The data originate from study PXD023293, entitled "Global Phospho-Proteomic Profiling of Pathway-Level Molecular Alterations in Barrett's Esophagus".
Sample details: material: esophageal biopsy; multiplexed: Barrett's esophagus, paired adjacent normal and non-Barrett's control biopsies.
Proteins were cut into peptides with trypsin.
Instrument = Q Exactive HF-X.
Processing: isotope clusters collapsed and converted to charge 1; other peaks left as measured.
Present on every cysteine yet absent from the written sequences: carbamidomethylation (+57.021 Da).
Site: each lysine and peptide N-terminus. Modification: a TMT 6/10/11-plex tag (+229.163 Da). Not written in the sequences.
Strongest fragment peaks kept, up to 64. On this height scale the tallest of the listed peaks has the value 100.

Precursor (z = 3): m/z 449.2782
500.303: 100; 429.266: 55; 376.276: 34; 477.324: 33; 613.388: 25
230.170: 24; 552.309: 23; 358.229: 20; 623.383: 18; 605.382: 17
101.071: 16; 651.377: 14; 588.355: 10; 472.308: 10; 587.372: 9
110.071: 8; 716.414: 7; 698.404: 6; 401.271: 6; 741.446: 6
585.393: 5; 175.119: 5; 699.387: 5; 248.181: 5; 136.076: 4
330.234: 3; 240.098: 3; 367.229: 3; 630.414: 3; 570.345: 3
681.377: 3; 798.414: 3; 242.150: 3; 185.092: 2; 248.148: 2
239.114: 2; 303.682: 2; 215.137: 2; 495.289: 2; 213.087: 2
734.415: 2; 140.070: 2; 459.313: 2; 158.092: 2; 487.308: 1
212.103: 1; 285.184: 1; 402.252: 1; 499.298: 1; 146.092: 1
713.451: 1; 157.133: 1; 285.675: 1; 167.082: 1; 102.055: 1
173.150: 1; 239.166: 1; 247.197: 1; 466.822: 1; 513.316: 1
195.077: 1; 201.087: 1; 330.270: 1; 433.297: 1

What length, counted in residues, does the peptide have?
Its length is 8 residues.

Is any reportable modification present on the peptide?
No, none.

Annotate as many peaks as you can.
101.071  imm(Q)
230.170  intact tag
239.166  y2²⁺
242.150  int LQ
330.234  a1
358.229  b1
376.276  y1
401.271  a2
429.266  b2
459.313  y2-H2O
472.308  a3
477.324  y2
500.303  b3
585.393  a4
587.372  y3-H2O
588.355  y3-NH3
605.382  y3
613.388  b4
713.451  a5
716.414  y4-NH3
741.446  b5

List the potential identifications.
QAALQQTK [0.99]